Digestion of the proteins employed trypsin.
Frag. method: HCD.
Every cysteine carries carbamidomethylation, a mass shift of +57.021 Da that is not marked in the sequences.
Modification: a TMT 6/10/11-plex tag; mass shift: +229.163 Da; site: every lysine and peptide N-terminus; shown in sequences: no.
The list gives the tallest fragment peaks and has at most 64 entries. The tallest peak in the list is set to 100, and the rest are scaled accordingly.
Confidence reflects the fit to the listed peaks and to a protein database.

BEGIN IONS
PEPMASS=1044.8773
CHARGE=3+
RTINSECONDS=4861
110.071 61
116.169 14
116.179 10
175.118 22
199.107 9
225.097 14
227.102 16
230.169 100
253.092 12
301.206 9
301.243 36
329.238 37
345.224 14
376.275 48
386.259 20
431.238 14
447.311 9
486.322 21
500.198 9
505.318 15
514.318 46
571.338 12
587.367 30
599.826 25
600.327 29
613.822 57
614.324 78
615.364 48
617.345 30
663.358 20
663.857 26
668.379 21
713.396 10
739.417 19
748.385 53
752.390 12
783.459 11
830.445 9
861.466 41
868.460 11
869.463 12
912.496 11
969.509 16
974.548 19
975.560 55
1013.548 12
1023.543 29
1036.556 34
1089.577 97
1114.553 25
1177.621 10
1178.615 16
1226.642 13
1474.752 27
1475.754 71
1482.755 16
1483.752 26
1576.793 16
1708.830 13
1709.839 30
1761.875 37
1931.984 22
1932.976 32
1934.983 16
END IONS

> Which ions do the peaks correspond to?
[(110.071, "Imm-H"), (230.169, "intact tag"), (301.206, "b1"), (376.275, "y1"), (505.318, "y2"), (613.822, "b10++"), (614.324, "b10++ M+1"), (617.345, "b5"), (663.358, "b11++"), (663.857, "b11++ M+1"), (668.379, "y3"), (739.417, "y4"), (748.385, "b6"), (861.466, "b7"), (868.460, "y5"), (869.463, "y5 M+1"), (969.509, "y6"), (974.548, "b8"), (1089.577, "b9"), (1226.642, "b10"), (1482.755, "y11"), (1483.752, "y11 M+1"), (1708.830, "y13")]

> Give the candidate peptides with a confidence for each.
AGGTTMIIDHVVPEPESSLTEAYEK (very high, 99%)

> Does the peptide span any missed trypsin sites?
There are none.